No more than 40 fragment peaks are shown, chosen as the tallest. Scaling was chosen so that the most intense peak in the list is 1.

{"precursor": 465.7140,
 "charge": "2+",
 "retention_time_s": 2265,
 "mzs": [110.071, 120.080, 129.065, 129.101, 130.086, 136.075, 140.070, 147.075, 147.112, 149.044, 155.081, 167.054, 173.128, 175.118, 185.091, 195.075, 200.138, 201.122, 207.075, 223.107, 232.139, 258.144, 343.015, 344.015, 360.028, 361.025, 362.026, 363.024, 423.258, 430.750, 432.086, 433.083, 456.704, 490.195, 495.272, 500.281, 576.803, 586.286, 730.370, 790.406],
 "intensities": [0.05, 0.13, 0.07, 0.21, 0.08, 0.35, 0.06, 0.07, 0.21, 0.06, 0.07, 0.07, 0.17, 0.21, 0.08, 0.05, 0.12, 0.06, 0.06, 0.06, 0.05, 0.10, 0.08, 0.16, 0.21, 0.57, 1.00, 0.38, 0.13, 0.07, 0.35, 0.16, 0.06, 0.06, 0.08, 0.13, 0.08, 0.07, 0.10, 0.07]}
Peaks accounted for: 120.08 = Imm-F; 129.10 = y1-H2O; 130.09 = y1-NH3; 136.08 = Imm-Y; 147.11 = y1; 258.14 = y2-H2O; 456.70 = precursor-H2O++; 490.20 = b4-H2O; 586.29 = y4
Best hit: QTDYFEK
ID confidence: highly likely, 85%
PTMs: none
Chemical formula: C42H59N9O15
Explained intensity: 20%
Cleavages seen: 2 of 6

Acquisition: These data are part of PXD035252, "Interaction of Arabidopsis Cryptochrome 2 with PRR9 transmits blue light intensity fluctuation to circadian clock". The sample material stems from Arabidopsis thaliana. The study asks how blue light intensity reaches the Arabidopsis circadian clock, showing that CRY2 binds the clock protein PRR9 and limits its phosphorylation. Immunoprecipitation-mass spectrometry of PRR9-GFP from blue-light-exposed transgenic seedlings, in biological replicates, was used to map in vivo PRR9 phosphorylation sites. Sample details: genotype: PRR9:PRR9-GFP transgenic; material: seedlings; treatment: blue light 40 µmol m-2 s-1; time: 5 h blue light from ZT0 (ZT5); medium: MS medium with 3% sucrose; extract: GFP-Trap immunoprecipitation of PRR9-GFP, on-bead trypsin digest. Enzymatic digestion was performed using trypsin. Instrument = Orbitrap Fusion Lumos; fragmentation = HCD.